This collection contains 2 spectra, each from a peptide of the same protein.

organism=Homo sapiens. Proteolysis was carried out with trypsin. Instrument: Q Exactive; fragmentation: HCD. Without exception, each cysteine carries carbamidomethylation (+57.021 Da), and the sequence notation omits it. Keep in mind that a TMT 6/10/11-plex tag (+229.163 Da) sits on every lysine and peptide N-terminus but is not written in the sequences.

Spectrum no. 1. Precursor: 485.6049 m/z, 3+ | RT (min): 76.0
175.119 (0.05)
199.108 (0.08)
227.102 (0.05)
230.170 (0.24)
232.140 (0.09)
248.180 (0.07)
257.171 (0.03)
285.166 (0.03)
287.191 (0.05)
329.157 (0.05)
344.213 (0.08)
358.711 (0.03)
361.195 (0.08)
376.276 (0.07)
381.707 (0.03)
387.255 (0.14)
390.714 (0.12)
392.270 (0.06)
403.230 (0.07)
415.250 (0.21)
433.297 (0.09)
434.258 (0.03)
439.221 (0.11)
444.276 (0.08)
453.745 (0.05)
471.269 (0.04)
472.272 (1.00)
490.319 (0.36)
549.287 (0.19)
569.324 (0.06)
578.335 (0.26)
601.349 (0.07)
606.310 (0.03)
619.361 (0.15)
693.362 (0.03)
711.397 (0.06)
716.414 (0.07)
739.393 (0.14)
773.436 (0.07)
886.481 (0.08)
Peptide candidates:
* GGAGPP(ox)GPEGGK (90%)
Fragment matches:
m/z 199.108: int PE-CO
m/z 227.102: int PE
m/z 230.170: intact tag
m/z 287.191: b1
m/z 344.213: b2
m/z 358.711: y5++
m/z 376.276: y1
m/z 387.255: a3
m/z 415.250: b3
m/z 433.297: y2
m/z 444.276: a4
m/z 472.272: b4
m/z 490.319: y3
m/z 569.324: b5
m/z 601.349: y4-H2O
m/z 619.361: y4
m/z 711.397: a7
m/z 716.414: y5
m/z 739.393: b7
m/z 773.436: y6
m/z 886.481: y7

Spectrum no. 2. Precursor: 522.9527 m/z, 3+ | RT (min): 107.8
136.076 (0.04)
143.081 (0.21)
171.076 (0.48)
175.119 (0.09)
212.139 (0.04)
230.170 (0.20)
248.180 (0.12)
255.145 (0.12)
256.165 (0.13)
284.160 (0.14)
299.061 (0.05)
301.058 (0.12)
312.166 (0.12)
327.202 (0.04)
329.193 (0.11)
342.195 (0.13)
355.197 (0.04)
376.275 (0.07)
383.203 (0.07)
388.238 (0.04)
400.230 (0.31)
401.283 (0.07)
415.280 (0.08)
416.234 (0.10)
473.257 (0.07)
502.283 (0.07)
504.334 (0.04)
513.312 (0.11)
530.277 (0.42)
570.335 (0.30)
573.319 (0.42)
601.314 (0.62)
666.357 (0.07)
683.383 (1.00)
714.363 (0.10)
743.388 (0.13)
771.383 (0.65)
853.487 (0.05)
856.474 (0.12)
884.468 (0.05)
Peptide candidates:
* GEGGAP(ox)GLP(ox)GIAGPR (90%)
Fragment matches:
m/z 143.081: int P(ox)G-CO
m/z 171.076: int P(ox)G
m/z 175.119: y1
m/z 230.170: intact tag
m/z 255.145: y2-NH3
m/z 284.160: int P(ox)GL
m/z 312.166: y3-NH3
m/z 329.193: y3
m/z 342.195: y7++
m/z 355.197: int AP(ox)GL
m/z 383.203: y4-NH3
m/z 388.238: a2
m/z 400.230: y4
m/z 416.234: b2
m/z 473.257: b3
m/z 502.283: a4
m/z 513.312: y5
m/z 530.277: b4
m/z 570.335: y6
m/z 573.319: a5
m/z 601.314: b5
m/z 666.357: y7-NH3
m/z 683.383: y7
m/z 714.363: b6
m/z 743.388: a7
m/z 771.383: b7
m/z 853.487: y9
m/z 856.474: a8
m/z 884.468: b8

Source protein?
Collagen alpha-1(III) chain (COL3A1, P02461).

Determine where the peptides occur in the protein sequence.
GGAGPPGPEGGK (696-707), GEGGAPGLPGIAGPR (780-794).

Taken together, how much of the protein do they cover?
The sequence coverage is 27 of 1466 residues, equal to 2%.